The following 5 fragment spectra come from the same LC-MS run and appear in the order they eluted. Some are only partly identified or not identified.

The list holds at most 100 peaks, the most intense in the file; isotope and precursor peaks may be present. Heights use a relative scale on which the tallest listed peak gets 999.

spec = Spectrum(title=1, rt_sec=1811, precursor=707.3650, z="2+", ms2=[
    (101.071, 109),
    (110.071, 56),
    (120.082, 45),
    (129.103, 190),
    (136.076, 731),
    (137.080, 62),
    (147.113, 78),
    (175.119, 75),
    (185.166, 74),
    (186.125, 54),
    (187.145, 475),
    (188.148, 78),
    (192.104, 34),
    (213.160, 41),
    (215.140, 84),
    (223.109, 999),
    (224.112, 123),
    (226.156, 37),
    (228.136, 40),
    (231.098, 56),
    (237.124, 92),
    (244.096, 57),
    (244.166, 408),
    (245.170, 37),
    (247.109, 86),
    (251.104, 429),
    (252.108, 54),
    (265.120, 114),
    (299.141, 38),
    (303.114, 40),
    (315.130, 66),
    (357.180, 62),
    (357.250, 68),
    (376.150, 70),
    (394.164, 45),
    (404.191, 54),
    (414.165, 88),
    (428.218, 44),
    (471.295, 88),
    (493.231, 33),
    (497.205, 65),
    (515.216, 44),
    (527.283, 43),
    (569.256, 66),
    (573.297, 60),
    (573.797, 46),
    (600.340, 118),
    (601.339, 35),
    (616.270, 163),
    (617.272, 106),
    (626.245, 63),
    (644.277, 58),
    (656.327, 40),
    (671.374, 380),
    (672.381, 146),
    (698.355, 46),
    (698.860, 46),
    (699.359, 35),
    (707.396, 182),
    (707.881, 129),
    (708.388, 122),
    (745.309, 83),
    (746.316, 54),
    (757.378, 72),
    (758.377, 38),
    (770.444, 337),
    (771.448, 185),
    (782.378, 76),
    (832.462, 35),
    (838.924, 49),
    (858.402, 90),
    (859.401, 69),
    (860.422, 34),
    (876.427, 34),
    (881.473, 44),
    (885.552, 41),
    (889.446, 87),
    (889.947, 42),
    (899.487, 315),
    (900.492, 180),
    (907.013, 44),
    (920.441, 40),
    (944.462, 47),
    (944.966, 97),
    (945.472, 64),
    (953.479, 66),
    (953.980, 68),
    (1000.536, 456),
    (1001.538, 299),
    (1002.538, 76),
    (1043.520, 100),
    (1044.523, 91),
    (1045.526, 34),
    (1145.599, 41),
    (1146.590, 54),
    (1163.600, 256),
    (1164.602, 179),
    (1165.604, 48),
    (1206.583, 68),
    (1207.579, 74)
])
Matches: none found
Part of the spectrum fits: SYYTEVAENLPK (2+, m/z 707.36): y1 147.113; y2 244.166; b2 251.104; y3 357.250; b3 414.165; y4 471.295; b4 515.216; y6 671.374; y7 770.444; y8 899.487; y9 1000.536; y10 1163.600

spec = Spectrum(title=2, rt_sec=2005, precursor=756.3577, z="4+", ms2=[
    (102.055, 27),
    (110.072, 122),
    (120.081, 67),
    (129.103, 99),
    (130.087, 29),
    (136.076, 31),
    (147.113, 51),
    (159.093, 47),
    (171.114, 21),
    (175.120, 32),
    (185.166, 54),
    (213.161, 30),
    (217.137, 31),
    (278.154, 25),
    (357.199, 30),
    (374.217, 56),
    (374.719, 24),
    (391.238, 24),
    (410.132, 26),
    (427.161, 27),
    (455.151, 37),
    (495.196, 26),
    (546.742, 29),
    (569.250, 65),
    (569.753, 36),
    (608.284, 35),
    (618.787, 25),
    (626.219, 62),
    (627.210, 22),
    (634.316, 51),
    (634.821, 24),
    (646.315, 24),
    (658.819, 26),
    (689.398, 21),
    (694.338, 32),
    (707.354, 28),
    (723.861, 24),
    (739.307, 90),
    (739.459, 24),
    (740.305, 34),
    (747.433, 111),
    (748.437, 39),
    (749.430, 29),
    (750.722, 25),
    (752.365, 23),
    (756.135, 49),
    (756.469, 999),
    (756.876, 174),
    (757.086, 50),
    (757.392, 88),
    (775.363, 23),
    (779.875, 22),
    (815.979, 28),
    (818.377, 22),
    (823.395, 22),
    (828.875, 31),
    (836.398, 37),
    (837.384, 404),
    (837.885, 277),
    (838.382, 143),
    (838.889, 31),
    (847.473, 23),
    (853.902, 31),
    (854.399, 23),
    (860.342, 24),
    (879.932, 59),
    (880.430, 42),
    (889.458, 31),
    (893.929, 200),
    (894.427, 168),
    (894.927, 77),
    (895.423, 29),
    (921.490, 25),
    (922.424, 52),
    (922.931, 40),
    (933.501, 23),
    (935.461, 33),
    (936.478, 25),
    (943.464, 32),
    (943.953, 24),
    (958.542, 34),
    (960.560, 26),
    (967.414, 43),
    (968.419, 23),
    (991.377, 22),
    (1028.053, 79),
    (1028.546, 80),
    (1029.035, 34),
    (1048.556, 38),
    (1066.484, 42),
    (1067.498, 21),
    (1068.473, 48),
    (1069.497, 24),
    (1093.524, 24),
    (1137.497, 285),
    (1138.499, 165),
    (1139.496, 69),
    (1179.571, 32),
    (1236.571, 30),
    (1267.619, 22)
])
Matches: unidentified

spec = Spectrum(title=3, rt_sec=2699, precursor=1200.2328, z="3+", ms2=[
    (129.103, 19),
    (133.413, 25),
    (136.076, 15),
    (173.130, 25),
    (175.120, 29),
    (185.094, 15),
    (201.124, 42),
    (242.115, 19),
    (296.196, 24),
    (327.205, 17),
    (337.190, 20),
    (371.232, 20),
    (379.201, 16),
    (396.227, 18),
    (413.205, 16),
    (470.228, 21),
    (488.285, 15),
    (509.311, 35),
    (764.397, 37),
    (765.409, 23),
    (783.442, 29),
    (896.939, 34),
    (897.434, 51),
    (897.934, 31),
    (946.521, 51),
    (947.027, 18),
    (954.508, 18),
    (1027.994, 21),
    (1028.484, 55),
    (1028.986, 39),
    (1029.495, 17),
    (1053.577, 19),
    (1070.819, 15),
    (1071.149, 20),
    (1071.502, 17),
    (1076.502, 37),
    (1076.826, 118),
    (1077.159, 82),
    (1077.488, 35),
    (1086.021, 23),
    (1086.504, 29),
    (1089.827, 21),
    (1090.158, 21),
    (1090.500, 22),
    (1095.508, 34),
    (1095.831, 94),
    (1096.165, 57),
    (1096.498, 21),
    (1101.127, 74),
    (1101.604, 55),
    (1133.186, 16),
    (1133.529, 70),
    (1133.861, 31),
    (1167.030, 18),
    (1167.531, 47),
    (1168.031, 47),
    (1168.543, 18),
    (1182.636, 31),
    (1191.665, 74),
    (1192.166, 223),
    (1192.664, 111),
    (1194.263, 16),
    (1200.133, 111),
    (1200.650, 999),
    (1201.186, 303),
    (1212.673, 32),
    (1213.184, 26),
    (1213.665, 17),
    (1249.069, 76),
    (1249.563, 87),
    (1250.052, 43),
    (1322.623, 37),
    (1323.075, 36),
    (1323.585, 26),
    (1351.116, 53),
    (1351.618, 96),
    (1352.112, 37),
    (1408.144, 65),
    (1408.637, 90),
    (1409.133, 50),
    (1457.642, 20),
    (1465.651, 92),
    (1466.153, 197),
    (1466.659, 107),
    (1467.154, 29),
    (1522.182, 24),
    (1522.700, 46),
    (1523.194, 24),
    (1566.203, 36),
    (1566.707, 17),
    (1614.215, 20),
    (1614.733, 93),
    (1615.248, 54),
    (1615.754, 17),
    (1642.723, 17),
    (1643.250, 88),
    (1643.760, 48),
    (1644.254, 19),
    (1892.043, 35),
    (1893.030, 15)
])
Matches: not identified

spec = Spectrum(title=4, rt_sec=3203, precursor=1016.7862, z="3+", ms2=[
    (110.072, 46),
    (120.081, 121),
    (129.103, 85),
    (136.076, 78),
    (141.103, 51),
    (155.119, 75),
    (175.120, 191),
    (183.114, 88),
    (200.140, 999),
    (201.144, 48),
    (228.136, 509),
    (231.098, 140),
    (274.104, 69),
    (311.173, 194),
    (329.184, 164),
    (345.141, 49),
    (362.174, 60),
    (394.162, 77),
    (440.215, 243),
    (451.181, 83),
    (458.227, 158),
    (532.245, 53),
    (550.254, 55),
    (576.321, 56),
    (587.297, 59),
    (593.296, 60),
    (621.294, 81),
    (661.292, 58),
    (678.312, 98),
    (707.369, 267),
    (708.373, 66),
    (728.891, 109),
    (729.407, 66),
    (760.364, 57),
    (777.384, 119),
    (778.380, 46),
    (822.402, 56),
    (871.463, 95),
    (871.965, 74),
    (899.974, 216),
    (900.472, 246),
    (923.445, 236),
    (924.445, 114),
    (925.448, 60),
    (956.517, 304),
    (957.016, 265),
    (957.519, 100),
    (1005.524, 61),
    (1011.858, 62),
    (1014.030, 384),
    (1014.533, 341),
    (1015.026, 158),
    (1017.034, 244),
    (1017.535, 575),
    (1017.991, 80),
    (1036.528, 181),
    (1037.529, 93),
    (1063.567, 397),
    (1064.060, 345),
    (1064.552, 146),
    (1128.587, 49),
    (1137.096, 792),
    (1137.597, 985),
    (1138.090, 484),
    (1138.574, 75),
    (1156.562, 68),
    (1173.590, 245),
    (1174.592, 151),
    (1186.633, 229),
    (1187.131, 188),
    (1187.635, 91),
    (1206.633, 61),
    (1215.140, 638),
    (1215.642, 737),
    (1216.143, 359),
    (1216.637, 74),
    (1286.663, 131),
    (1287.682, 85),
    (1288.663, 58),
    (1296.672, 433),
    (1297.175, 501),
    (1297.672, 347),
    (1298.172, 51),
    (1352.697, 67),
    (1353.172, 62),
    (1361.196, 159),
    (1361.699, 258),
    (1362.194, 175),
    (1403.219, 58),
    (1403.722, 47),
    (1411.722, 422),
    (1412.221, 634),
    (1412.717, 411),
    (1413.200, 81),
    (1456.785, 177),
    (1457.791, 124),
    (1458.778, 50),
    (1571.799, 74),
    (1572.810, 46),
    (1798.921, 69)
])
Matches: none found
Part of the spectrum fits: NITEYGVFVDLGGLDGLLHITDMSWKR (3+, m/z 1017.19): y1 175.120; b2 228.136; b3 329.184; b4 458.227; y4 576.321; b6 678.312; y5 707.369; y7 923.445; b8 924.445; y8 1036.528; y9 1173.590; y10 1286.663; y13 1571.799; y16 1798.921

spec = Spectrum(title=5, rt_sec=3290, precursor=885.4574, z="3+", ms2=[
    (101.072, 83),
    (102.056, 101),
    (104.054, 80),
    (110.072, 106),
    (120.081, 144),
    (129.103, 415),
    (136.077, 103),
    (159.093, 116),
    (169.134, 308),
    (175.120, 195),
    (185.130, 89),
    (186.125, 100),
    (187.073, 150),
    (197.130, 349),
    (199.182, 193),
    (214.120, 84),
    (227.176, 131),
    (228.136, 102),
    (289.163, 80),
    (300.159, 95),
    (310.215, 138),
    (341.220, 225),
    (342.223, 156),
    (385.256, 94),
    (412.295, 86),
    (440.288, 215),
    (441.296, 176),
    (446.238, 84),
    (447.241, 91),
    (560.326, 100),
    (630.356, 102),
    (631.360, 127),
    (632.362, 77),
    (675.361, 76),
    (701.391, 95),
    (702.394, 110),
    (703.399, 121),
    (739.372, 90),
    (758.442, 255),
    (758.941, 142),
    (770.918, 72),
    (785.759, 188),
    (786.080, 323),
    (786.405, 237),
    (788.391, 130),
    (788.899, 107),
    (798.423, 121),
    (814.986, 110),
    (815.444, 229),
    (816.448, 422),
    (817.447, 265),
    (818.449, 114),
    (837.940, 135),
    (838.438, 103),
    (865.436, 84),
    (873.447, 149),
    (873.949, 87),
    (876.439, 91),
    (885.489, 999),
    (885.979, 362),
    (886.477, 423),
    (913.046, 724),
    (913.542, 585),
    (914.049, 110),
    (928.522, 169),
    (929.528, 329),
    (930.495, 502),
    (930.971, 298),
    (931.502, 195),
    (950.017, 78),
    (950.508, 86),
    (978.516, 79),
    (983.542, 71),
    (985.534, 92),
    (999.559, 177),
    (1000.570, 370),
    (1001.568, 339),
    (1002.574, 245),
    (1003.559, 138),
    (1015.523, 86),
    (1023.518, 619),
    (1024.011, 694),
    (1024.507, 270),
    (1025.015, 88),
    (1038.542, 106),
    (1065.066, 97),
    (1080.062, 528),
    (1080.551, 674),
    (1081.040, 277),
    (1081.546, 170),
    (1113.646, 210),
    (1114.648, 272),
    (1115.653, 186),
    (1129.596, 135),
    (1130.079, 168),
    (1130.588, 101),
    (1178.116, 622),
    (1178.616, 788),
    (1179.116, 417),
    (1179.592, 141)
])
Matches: {"EGIPVIWNAVVEEVMGDTEVRGVR": "fairly confident"}
Elemental formula: C116H188N32O37S | Explained intensity: 29% | Stretches of unproven order: E1-G2, V11-V23
Identified fragments: a1 102.056; Imm-M 104.054; Imm-W 159.093; y1 175.120; b2 187.073; b3 300.159; internal IPV 310.215; y14²⁺ 788.391; y14²⁺ 13C 788.899; y15²⁺ 837.940; y15²⁺ 13C 838.438; y16²⁺ 873.447; y16²⁺ 13C 873.949; y17²⁺ 930.495; y18²⁺ 1023.518; y18²⁺ 13C 1024.011; y18²⁺ 13C2 1024.507; y18²⁺ 13C3 1025.015; y19²⁺ 1080.062; y20²⁺ 1129.596; y21²⁺ 1178.116; y21²⁺ 13C 1178.616; y21²⁺ 13C2 1179.116

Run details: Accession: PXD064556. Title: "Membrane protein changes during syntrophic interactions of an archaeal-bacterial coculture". The study's record names Nitratidesulfovibrio vulgaris str. Hildenborough and Methanococcus maripaludis S2. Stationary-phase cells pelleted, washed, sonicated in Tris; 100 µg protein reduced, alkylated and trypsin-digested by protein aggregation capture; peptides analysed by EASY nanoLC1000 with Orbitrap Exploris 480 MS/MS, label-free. Enzyme: trypsin. Acquisition details: instrument Orbitrap Exploris 480, fragmentation HCD.